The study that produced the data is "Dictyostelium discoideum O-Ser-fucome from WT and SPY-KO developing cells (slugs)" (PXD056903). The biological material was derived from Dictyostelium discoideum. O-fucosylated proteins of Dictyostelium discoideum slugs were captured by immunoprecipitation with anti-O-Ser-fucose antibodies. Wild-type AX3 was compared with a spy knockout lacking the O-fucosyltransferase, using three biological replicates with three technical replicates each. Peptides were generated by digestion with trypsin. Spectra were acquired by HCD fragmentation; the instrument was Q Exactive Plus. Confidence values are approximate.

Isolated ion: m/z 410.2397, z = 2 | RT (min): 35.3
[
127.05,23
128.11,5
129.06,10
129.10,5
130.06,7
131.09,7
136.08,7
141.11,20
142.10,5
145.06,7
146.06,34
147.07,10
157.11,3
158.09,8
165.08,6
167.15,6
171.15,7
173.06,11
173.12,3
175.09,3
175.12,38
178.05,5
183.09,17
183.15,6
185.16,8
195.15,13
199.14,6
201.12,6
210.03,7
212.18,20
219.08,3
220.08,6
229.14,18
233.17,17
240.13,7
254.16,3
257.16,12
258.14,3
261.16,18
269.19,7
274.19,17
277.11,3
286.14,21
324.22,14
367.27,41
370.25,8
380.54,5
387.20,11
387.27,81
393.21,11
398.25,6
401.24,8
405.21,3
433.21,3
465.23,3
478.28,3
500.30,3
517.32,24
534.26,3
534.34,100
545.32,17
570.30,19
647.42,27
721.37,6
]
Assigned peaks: 175.12 is y_1 +R; 274.19 is y_2 +V; 387.27 is y_3 +L; 534.34 is y_4 +F; 647.42 is y_5 +L; 324.22 is y_5++; 173.06 is b_2 +GD; 286.14 is b_3 +L; 433.21 is b_4 +F; 157.11 is y_1-H2O; 158.09 is y_1-NH3; 257.16 is y_2-NH3; 145.06 is a_2; 258.14 is a_3; 405.21 is a_4; 401.24 is p-H2O++; 233.17 is internal LF-CO; 261.16 is internal LF
Suggested sequence: GDLFLVR (0.99)
Mods: none | Molecular formula: C38H62N10O10 | Calculated monoisotopic mass: 818.4650 Da | Precursor error: -0.2 ppm | Bonds covered: 5 of 6 | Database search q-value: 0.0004 | Protein match: Cell division cycle protein 48 (cdcD, P90532) | Residues: 148-154 | Species: Dictyostelium discoideum | Order not shown by the fragments: G1-D2